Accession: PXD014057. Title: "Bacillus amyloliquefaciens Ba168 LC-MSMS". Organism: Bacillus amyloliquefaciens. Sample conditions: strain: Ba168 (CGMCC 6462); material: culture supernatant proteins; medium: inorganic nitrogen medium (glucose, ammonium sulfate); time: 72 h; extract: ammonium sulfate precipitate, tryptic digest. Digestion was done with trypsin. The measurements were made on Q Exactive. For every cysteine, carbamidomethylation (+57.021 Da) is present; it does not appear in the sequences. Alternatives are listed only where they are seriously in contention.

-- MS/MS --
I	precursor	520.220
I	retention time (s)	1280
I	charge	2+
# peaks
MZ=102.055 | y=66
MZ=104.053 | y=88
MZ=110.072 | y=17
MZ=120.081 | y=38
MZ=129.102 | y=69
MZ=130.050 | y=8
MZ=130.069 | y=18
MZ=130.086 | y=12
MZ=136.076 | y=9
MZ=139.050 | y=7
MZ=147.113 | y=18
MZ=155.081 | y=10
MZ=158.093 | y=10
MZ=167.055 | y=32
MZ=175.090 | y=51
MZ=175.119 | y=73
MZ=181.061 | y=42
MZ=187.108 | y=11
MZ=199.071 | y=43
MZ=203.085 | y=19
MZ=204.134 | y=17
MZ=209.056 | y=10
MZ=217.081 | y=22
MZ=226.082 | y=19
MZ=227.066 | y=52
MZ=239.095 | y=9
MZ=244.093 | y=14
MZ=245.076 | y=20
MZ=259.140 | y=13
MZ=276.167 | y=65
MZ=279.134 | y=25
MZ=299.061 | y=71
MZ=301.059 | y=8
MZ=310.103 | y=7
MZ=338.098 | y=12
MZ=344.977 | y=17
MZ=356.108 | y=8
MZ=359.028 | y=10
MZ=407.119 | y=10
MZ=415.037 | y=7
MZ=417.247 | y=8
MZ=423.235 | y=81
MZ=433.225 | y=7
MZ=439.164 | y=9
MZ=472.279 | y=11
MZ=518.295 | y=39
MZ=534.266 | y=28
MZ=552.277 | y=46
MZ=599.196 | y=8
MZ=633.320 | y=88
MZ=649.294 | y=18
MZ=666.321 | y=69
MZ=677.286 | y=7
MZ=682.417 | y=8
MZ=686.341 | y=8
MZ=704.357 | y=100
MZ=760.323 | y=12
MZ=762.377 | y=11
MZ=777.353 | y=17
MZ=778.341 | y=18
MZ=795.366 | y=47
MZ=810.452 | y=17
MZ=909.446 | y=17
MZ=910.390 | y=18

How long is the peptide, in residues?
8 amino acid residues.

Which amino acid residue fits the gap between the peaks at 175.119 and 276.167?
The gap comes to 101.048. The residue that fits is threonine (T), residue mass 101.048.

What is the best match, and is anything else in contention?
EDENEFTR - 99%

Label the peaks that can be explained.
423.24 -> y3 | 175.12 -> y1 | 666.32 -> y5 | 102.06 -> a1 | 276.17 -> y2 | 227.07 -> b2-H2O | 795.37 -> y6 | 552.28 -> y4 | 120.08 -> immonium F | 534.27 -> y4-H2O | 217.08 -> a2 | 245.08 -> b2 | 226.08 -> internal EN-H2O | 649.29 -> y5-NH3 | 910.39 -> y7 | 778.34 -> y6-NH3 | 777.35 -> y6-H2O | 244.09 -> internal EN | 259.14 -> y2-NH3 | 158.09 -> y1-NH3 | 356.11 -> b3-H2O | 599.20 -> b5-H2O

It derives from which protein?
Putative NAD(P)H nitroreductase (BKP66_18585, A0AAP7N4W1), residues 109 to 116; the same sequence is also encoded elsewhere (other genes: 1).

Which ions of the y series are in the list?
y1, y2, y3, y4, y5, y6 and y7.

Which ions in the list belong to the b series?
b2.

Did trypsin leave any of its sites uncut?
None.